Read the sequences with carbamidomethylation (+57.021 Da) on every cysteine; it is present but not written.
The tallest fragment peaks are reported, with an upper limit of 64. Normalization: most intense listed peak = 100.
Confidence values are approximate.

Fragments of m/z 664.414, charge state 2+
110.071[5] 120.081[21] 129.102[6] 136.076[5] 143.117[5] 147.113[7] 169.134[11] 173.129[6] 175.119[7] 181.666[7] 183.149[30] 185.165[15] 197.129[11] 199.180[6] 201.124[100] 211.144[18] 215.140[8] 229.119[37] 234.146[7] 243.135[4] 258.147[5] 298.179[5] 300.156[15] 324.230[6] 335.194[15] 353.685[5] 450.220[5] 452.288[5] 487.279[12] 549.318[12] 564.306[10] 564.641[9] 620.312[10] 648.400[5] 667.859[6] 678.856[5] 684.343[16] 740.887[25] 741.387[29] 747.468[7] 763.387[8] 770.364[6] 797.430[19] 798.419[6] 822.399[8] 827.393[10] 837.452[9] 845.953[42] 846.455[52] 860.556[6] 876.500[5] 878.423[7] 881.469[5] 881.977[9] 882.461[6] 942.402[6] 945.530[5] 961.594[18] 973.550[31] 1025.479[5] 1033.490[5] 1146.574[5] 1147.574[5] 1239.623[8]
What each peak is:
- 147.113: y1 +K
- 549.318: y5
- 648.400: y6 +V
- 747.468: y7 +V
- 860.556: y8 +I
- 961.594: y9 +T
- 129.102: y1-H2O
- 143.117: a2
Proposed peptide: GLPVTIVVSTTLK - 90%
Theoretical neutral mass: 1326.8123 Da
Share of listed intensity explained: 8%
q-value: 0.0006
Source protein: Uncharacterized protein Rv1148c (Rv1148c, P9WM55)
Protein positions: 286-298
Neutral mass: 1326.813 Da
Order not fixed by the main ion series: G1-V4, S9-L12
Likely interfering peptide: DLAPLLQFNRPQFDTSK, charge 3, m/z 664.02; its peaks: b2 229.119, y2 234.146, b3 300.156, y3 335.194, y4 450.220, y7 822.399, y10 1239.623

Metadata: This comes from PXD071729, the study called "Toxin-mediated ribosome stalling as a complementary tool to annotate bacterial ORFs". Taxonomy: Mycobacterium tuberculosis H37Rv. Proteins were digested with trypsin. Mass spectrometer used: Orbitrap Eclipse.